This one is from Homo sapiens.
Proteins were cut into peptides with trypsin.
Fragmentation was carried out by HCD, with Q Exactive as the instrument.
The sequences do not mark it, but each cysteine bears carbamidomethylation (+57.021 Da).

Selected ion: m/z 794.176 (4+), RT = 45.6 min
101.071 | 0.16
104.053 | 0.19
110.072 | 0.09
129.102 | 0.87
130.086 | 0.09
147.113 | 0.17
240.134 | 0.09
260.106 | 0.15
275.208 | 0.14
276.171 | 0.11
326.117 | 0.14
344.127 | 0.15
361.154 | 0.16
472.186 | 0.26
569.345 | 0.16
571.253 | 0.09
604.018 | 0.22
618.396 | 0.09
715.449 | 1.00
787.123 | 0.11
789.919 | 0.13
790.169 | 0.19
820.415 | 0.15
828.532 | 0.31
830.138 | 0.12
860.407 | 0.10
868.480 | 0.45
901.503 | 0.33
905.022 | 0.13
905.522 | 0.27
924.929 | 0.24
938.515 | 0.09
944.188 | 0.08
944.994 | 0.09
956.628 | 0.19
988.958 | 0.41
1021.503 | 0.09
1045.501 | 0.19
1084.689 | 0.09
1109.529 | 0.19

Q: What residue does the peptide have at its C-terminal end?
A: Lysine (K).

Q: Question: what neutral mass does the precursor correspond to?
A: The calculation (m/z − 1.00728) × 4 returns 3172.675 Da.

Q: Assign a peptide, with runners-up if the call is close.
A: [Gln->pyro-Glu]-QTMQVDEHARPQTTLEQLQKLPPVFKK (confidence 99%)

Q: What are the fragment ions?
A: y1 147.113, y2 275.208, y5 618.396, y6 715.449, y7 828.532, y8 956.628, y9 1084.689, y20^3 787.123, y21^3 830.138, y22^3 868.480, y23^3 901.503, y24^3 944.188, b3 344.127, b4 472.186, b5 571.253, b15^2 860.407, b16^2 924.929, b17^2 988.958, b18^2 1045.501, b19^2 1109.529, b21^3 820.415, y1-H2O 129.102, y1-NH3 130.086, b3-H2O 326.117, precursor-NH3^4 789.919, MQ internal 260.106, FK internal 276.171, TMQ internal 361.154, PPVFK internal 569.345, Q immonium 101.071, M immonium 104.053, H immonium 110.072, precursor-NH3^4 M+1 790.169

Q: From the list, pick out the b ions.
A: b3, b4, b5, b15, b16, b17, b18, b19 and b21.

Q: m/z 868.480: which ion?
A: The signal at m/z 868.480 corresponds to y22^3, namely the last 22 residues (DEHARPQTTLEQLQKLPPVFKK), charge 3+.

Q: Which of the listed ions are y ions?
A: y1, y2, y5, y6, y7, y8, y9, y20, y21, y22, y23 and y24.

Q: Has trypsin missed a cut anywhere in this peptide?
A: Yes; the enzyme missed 2, after K20 and K26.